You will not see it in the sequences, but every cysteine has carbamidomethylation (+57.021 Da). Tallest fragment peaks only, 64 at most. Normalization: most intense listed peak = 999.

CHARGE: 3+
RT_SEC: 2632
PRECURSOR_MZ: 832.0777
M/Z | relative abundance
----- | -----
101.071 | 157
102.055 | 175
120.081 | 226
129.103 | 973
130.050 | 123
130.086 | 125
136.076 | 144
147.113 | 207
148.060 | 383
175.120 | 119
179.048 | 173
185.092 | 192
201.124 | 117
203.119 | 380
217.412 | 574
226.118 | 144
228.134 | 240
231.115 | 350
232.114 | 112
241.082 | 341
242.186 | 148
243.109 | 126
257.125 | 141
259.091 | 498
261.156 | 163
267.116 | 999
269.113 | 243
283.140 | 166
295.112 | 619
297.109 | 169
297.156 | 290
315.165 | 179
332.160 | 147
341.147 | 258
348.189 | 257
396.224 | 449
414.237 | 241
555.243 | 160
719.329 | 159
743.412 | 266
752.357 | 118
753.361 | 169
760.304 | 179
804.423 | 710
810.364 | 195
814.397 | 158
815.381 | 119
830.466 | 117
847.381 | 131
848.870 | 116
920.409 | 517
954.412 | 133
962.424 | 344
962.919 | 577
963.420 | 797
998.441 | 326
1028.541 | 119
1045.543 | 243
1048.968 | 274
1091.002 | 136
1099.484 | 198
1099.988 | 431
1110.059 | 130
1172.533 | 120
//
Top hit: GGLSVIKPPTDEQQQRPQEEEE
ID confidence: 90%
Elemental formula: C104H168N30O41
Calculated monoisotopic mass: 2493.1983 Da
Intensity explained: 21%
Bonds covered: 7 of 21
Observed mass: 2493.211 Da
Order taken from the database: G1-L3, I6-K7, P8-Q13, Q14-R16, P17-E21
Assigned peaks:
ion	m/z
imm Q	101.071
imm E	102.055
y1-H2O	130.050
y1	148.060
b3	228.134
y2-H2O	259.091
b4-H2O	297.156
b4	315.165
b5-H2O	396.224
b5	414.237
y6	760.304
y15^2+	920.409
y9	1172.533

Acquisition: Digestion was done with trypsin. The spectra were recorded with HCD fragmentation.